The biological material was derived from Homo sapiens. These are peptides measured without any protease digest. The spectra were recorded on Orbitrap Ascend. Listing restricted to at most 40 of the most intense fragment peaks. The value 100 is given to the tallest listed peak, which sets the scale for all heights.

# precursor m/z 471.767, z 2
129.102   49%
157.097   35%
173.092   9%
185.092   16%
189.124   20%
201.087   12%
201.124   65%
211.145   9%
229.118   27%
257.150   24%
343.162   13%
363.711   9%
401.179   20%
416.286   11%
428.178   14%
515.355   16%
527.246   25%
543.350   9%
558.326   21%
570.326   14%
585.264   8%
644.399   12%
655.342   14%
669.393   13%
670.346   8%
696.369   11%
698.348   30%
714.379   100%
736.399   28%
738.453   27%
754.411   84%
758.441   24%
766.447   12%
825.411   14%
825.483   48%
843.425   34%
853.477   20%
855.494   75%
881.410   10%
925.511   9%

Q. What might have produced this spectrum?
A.
1. SPNEVKVVA	firm

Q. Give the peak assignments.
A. 157.097: a2; 185.092: b2; 189.124: y2; 343.162: int. NEV; 416.286: y4; 428.178: b4; 515.355: y5; 527.246: b5; 644.399: y6; 655.342: b6; 736.399: b7-H2O; 754.411: b7; 758.441: y7; 825.483: a8; 853.477: b8; 855.494: y8

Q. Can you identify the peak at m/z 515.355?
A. That's y5 at m/z 515.355, in other words the last 5 residues (VKVVA), charge 1+.

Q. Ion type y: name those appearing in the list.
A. y2, y4, y5, y6, y7 and y8.

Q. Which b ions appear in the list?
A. b2, b4, b5, b6, b7 and b8.